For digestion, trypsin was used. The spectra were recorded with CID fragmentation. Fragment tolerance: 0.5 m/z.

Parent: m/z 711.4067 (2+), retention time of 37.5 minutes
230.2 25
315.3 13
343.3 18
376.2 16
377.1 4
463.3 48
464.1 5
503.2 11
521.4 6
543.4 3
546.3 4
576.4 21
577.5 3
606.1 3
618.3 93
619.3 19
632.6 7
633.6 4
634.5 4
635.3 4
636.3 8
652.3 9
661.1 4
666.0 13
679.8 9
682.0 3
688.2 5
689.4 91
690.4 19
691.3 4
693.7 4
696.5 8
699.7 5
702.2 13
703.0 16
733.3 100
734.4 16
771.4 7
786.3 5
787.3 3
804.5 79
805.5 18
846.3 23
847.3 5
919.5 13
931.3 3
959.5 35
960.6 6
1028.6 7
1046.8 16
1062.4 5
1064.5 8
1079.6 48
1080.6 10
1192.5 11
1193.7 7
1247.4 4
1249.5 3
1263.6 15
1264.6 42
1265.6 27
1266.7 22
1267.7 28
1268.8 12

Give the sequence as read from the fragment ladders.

Neutral precursor mass: 1420.799 Da, from m/z 711.4067 at charge 2+.

y series (read from the C-terminus; start 19.018, water plus a proton):
y1 376.2: +357.2 = K(+229.16)
y2 463.3: +87.1 = S
y3 576.4: +113.1 = L/I
y4 689.4: +113.0 = L/I
y5 804.5: +115.1 = D
y6 919.5: +115.0 = D
y7 1079.6: +160.1 = C(+57.02)
Delta (MH+ - last y): 342.2 = L/I with the terminal +229.16

b series, N-terminal end first, starting from the mass of a proton (1.007):
b1 343.3: +342.3 = L/I with the terminal +229.16
b2 503.2: +159.9 = C(+57.02)
b3 618.3: +115.1 = D
b4 733.3: +115.0 = D
b5 846.3: +113.0 = L/I
b6 959.5: +113.2 = L/I
Between the last b ion and the whole peptide (MH+ - H2O): 444.3 = a gap, perhaps K(+229.16) + S

Match: [TMT6plex]-IC[Carbamidomethyl]DDLISK[TMT6plex], calculated mass 1420.800 Da. The masses do not tell L from I, so that choice is not read from the ladders.

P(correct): 0.99
Fragment assignments:
- a1, 315.3
- b1, 343.3
- y1, 376.2
- y1 isotope, 377.1
- y2, 463.3
- y2 isotope, 464.1
- b2, 503.2
- y3, 576.4
- y3 isotope, 577.5
- b3, 618.3
- b3 isotope, 619.3
- y4, 689.4
- y4 isotope, 690.4
- prec-H2O^2, 702.2
- b4, 733.3
- b4 isotope, 734.4
- y5, 804.5
- y5 isotope, 805.5
- b5, 846.3
- b5 isotope, 847.3
- y6, 919.5
- b6, 959.5
- b6 isotope, 960.6
- b7-H2O, 1028.6
- y7-NH3, 1062.4
- y7, 1079.6
- y7 isotope, 1080.6